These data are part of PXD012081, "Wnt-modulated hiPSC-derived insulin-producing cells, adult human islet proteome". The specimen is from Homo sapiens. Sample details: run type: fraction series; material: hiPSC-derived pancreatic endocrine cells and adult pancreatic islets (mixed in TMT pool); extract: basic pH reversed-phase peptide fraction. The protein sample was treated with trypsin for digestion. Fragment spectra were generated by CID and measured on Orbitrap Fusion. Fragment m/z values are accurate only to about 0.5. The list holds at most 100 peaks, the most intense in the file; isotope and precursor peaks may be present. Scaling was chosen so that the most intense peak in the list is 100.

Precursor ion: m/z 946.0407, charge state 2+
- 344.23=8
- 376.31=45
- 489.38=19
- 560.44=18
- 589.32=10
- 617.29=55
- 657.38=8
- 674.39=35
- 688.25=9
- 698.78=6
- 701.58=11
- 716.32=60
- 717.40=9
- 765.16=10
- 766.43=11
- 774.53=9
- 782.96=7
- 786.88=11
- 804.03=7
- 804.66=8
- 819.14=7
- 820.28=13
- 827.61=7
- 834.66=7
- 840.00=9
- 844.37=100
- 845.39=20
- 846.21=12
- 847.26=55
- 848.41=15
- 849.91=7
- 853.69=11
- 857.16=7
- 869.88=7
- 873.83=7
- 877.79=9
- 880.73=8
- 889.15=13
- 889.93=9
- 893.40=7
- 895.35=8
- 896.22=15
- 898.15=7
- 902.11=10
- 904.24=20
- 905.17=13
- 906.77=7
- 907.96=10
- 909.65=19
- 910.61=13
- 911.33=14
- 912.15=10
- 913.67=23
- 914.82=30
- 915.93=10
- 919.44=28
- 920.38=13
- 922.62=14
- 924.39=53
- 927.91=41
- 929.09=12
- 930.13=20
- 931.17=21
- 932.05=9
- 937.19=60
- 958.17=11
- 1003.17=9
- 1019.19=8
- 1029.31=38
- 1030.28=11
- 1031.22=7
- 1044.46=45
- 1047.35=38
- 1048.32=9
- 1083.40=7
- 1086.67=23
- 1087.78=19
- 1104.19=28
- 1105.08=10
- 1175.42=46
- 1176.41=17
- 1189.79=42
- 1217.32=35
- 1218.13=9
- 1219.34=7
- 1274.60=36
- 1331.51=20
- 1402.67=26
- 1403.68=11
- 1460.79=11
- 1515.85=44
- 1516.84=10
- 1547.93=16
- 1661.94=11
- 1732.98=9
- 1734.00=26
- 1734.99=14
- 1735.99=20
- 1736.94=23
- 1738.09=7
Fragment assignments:
  376.31 y1
  489.38 y2
  560.44 y3
  674.39 y4
  844.37 y6
  1044.46 y8
  1175.42 y9
  1274.60 y10
  1460.79 y12
  1547.93 y13
  774.53 y13^2
  344.23 b1
  617.29 b4
  716.32 b5
  847.26 b6
  1047.35 b8
  1217.32 b10
  1331.51 b11
  1402.67 b12
  1515.85 b13
  657.38 y4-NH3
  1029.31 b8-H2O
  688.25 a5
  819.14 a6
  937.19 parent-H2O^2
  717.40 b5 iso1
  845.39 y6 iso1
  848.41 b6 iso1
  1030.28 b8-H2O iso1
  1048.32 b8 iso1
  1176.41 y9 iso1
  1218.13 b10 iso1
  1516.84 b13 iso1
Proposed peptide: [TMT6plex]-NSGEVMTVGINAIK[TMT6plex] [99%]
Modifications: a TMT 6/10/11-plex tag on the N-terminus and a TMT 6/10/11-plex tag on K14
Calculated monoisotopic mass: 1890.0650 Da
Cleavages seen: 10 of 13
From protein: Protein SDA1 homolog (SDAD1, Q9NVU7)
Neutral mass: 1890.067 Da
Stretches of unproven order: G3-E4, T7-V8, G9-I10